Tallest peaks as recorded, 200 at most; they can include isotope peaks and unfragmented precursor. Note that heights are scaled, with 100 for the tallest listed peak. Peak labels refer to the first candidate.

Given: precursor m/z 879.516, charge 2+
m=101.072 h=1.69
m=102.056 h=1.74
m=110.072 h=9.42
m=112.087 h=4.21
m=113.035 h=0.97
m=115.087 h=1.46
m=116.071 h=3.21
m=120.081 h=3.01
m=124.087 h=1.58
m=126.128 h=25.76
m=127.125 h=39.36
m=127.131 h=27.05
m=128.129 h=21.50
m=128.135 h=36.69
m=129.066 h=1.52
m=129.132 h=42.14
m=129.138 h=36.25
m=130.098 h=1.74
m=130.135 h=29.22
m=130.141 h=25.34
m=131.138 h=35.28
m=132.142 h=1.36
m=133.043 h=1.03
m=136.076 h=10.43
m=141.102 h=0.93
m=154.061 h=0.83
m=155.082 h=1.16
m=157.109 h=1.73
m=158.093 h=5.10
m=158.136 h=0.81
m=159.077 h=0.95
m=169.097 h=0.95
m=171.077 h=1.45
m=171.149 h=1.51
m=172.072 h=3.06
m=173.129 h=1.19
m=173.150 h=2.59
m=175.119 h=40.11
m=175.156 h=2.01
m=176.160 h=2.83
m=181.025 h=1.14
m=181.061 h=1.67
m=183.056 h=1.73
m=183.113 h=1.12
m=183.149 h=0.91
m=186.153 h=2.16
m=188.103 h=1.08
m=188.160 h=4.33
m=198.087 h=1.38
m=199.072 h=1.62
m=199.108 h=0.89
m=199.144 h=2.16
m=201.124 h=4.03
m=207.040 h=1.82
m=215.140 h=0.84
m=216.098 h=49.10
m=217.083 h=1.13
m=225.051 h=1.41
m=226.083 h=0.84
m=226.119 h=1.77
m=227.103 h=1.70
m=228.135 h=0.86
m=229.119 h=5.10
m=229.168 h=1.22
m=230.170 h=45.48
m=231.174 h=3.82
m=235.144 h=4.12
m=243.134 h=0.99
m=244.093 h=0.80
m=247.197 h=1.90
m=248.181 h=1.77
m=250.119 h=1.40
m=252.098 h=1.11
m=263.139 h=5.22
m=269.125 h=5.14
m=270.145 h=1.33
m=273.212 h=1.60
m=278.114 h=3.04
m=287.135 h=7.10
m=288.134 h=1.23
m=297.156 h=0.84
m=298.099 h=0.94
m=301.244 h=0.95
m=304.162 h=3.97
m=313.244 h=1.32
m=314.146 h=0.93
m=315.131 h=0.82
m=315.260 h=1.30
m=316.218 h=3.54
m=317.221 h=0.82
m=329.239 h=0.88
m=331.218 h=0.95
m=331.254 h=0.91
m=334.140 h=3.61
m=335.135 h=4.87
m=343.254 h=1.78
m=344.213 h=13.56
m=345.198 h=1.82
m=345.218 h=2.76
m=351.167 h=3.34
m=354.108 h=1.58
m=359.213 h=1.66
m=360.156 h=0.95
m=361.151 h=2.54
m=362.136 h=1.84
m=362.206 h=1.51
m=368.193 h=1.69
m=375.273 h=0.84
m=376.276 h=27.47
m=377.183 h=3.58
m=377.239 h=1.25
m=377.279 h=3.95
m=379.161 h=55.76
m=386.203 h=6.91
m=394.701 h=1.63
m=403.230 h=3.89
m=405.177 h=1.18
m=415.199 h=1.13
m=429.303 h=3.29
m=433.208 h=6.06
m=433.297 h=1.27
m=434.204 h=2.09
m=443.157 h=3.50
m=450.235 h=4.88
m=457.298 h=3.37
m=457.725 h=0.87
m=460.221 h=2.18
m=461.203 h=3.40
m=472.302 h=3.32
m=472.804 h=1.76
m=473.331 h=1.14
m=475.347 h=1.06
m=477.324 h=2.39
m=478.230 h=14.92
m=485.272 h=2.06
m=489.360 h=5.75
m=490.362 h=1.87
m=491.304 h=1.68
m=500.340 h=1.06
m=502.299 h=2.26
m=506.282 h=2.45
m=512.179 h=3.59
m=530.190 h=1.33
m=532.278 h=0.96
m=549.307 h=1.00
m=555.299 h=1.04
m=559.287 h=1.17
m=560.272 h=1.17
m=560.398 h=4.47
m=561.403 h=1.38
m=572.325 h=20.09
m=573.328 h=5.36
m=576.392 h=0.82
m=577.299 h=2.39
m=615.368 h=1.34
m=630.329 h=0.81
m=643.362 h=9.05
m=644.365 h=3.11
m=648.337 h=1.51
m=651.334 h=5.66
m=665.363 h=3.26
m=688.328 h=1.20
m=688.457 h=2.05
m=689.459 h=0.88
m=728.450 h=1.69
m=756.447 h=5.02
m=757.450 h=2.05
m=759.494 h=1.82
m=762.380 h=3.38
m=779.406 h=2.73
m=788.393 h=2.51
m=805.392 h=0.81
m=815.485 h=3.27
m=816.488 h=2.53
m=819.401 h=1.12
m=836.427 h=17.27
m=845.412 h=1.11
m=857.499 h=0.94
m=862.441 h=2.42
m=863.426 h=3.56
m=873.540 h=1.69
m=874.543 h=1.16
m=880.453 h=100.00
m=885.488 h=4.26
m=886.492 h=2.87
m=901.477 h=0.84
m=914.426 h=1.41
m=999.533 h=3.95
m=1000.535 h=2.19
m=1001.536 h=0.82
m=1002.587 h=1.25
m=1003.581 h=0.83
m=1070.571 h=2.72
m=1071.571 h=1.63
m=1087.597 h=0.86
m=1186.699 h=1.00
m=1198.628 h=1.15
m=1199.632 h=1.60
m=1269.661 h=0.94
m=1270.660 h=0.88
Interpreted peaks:
376.28: y1
489.36: y2
560.40: y3
688.46: y4
759.49: y5
873.54: y6
1002.59: y7
1186.70: y9
344.21: b1
457.30: b2
572.33: b3
643.36: b4
756.45: b5
885.49: b6
999.53: b7
1070.57: b8
1198.63: b9
1269.66: b10
555.30: b3-NH3
316.22: a1
429.30: a2
615.37: a4
728.45: a5
857.50: a6
101.07: Imm-Q
102.06: Imm-E
230.17: cleaved tag
126.13: reporter
127.13: reporter
127.13: reporter
128.13: reporter
128.14: reporter
129.13: reporter
129.14: reporter
130.14: reporter
130.14: reporter
131.14: reporter
132.14: reporter 13C
231.17: cleaved tag 13C
317.22: a1 13C
345.22: b1 13C
377.28: y1 13C
490.36: y2 13C
561.40: y3 13C
573.33: b3 13C
644.37: b4 13C
689.46: y4 13C
757.45: b5 13C
874.54: y6 13C
886.49: b6 13C
1000.54: b7 13C
1001.54: b7 13C2
1071.57: b8 13C
1199.63: b9 13C
1270.66: b10 13C
Likeliest peptide: [TMT6plex]-NLDALENAQAIK[TMT6plex] [99%]
Mods: a TMT 6/10/11-plex tag on the N-terminus and a TMT 6/10/11-plex tag on K12; Elemental formula: C71[13C]8H134N18[15N]2O24; Monoisotopic mass: 1757.0089 Da; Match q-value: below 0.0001; Protein match: NLR family member X1 (Nlrx1, Q3TL44); Stretches of unproven order: none

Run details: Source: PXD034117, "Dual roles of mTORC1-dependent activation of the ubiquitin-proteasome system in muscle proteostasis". The sample analysed here came from Mus musculus. Recorded for this sample: material: skeletal muscle. The proteins underwent trypsin digestion. Mass spectrometer: Q Exactive HF.